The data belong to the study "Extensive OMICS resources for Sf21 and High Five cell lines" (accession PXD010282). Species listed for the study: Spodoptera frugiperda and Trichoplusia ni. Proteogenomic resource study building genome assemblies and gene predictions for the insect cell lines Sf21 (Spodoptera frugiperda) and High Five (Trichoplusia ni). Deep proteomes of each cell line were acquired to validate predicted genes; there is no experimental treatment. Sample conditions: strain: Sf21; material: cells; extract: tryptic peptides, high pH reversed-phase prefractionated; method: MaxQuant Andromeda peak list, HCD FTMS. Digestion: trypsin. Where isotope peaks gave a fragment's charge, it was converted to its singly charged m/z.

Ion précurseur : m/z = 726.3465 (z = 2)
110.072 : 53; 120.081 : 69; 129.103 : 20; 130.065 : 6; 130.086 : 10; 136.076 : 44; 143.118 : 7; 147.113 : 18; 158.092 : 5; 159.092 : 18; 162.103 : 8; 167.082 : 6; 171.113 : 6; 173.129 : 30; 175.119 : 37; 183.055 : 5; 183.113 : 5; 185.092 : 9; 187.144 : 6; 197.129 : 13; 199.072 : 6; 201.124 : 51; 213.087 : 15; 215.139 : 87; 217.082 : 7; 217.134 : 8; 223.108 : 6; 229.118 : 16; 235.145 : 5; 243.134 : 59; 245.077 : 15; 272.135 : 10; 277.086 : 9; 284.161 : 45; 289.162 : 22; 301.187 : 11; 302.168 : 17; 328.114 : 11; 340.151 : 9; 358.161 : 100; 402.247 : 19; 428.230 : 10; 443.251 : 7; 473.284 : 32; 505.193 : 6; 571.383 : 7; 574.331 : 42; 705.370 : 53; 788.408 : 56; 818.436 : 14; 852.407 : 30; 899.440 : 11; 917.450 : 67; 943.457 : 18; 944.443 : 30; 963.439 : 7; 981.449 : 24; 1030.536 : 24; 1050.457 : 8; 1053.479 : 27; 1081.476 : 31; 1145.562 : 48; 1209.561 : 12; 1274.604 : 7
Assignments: b3 358.161, a2 215.139, y8-CH4SO 917.450, b2 243.134, y7-CH4SO 788.408, y6 705.370, y10-CH4SO 1145.562, y5 574.331, y1 175.119, y4 473.284, y7 852.407, y8 981.449, y9-CH4SO 1030.536, y2 289.162, y3 402.247, y10 1209.561, y2-NH3 272.135, b3-H2O 340.151, b9 1050.457, y8-H2O 963.439, y11-CH4SO 1274.604, y1-NH3 158.092
Suggested sequence: LEDLEM(ox)MTALNR
Match confidence: very high, 98%
Close rivals: none
PTMs: oxidation on M6
Theoretical neutral mass: 1450.6796 Da
Error: -0.8 ppm
Bonds covered: 10 of 11
Precursor neutral mass: 1450.678 Da
Residues the ladder does not order: L1-E2